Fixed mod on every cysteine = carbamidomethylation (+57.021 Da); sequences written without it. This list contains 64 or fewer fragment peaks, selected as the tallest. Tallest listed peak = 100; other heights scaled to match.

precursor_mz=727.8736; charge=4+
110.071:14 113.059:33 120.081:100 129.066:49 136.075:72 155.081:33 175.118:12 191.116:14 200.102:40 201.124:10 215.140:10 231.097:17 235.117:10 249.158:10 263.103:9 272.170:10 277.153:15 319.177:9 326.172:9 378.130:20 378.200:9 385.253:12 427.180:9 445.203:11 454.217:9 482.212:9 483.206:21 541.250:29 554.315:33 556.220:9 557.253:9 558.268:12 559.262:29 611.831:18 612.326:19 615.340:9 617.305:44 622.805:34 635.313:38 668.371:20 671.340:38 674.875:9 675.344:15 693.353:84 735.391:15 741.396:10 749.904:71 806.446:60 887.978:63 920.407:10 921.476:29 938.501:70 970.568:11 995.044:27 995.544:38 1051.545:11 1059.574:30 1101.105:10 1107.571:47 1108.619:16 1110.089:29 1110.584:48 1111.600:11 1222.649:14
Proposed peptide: AGAFDDLTELTYLYLDHNK[+14.0157]VTELPR, 80%; else AGAFDDLTELTYLYLDHNKVTE[+14.0157]LPR, 5%; else something else, 15%
Localization is not certain.
Observed mass: 2907.465 Da
Peak identities, taking the likeliest candidate: 110.071 (immonium H); 120.081 (immonium F); 129.066 (b2+); 136.075 (immonium Y); 175.118 (y1+); 200.102 (b3+); 201.124 (internal VT); 215.140 (internal LT); 231.097 (internal TE); 249.158 (internal YL-CO); 263.103 (internal FD); 272.170 (y2+); 277.153 (internal YL); 378.130 (internal FDD); 378.200 (internal LTY); 385.253 (y3+); 554.315 (y9++); 611.831 (y10++); 615.340 (y5+); 668.371 (y11++); 741.396 (y12-NH3++); 749.904 (y12++); 806.446 (y13++); 887.978 (y14++); 920.407 (b9+); 938.501 (y15++); 970.568 (y8+); 995.044 (y16++); 995.544 (y16++ 13C); 1059.574 (y17++); 1110.089 (y18++); 1110.584 (y18++ 13C); 1222.649 (y10+)

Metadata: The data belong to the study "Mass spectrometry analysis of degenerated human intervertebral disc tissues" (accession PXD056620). Sample origin: Homo sapiens. Degenerated human intervertebral disc tissues from patients undergoing surgery for low back pain were graded histologically as mild or severe degeneration. Label-free proteomics compared protein abundance between the two groups, with matched plasma also analysed. The sample: material: intervertebral disc; clinical group: degenerative disc disease. The protease here was trypsin. Instrument = Q Exactive HF; fragmentation = HCD.